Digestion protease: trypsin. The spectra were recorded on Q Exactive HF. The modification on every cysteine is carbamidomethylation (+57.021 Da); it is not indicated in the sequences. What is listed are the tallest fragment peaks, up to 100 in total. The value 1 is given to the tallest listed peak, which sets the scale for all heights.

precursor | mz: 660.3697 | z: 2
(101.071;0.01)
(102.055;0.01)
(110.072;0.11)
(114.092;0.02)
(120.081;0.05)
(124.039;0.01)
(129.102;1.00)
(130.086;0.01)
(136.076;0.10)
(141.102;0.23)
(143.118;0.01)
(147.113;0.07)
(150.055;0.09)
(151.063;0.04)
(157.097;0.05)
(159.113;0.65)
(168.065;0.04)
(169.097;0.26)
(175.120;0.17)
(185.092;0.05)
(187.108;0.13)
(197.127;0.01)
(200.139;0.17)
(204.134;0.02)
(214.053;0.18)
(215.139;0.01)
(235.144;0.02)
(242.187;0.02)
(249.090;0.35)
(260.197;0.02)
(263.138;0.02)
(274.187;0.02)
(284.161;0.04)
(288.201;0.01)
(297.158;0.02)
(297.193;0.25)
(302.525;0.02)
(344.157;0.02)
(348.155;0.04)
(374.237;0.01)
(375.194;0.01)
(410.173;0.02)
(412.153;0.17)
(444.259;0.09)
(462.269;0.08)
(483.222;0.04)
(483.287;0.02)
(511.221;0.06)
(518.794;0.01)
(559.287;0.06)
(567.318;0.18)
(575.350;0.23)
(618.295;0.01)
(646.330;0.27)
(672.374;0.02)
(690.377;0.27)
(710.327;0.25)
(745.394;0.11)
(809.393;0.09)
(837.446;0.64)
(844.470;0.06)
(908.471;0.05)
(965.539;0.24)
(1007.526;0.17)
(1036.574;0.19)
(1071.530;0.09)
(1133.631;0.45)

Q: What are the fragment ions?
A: 120.081 [immonium F]; 159.113 [a2]; 169.097 [b2-H2O]; 175.120 [y1]; 187.108 [b2]; 197.127 [internal VP]; 200.139 [internal AK]; 284.161 [b3]; 288.201 [y2]; 297.193 [internal PAK]; 444.259 [y4-H2O]; 462.269 [y4]; 483.287 [b5]; 518.794 [y9²⁺]; 559.287 [internal PAKFD]; 567.318 [y10²⁺]; 575.350 [y5]; 672.374 [y6-H2O]; 690.377 [y6]; 745.394 [b7]; 837.446 [y7]; 965.539 [y8]; 1036.574 [y9]; 1133.631 [y10]

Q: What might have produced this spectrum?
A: SVPAKFDLSSLR
Certainty: 0.99
Looks chimeric with: TM(ox)YVVPFSM(ox)GR (2+, m/z 660.31): 249.090 [b2]; 412.153 [b3]; 511.221 [b4]; 710.327 [y6]; 809.393 [y7]; 908.471 [y8]; 1071.530 [y9]